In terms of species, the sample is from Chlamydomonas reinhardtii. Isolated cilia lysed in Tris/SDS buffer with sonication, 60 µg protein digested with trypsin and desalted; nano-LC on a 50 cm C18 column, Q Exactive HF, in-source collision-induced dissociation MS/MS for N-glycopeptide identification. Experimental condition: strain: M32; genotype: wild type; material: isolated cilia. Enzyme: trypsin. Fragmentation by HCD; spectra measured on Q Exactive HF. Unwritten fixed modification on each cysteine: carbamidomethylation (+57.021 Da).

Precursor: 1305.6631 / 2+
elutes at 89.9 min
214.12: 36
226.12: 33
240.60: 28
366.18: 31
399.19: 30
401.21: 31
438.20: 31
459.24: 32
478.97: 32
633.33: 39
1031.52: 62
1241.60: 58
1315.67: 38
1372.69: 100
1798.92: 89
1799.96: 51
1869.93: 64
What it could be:
- AAAVGGAGSVAGGGGVVGGAGVGGGGAVGSGTVGR [0.60]
Measured neutral mass: 2609.312 Da
Fragment assignments: 214.12 [b3] | 633.33 [y7] | 1031.52 [y13] | 1315.67 [y17] | 1372.69 [y18] | 1798.92 [y24] | 1869.93 [y25]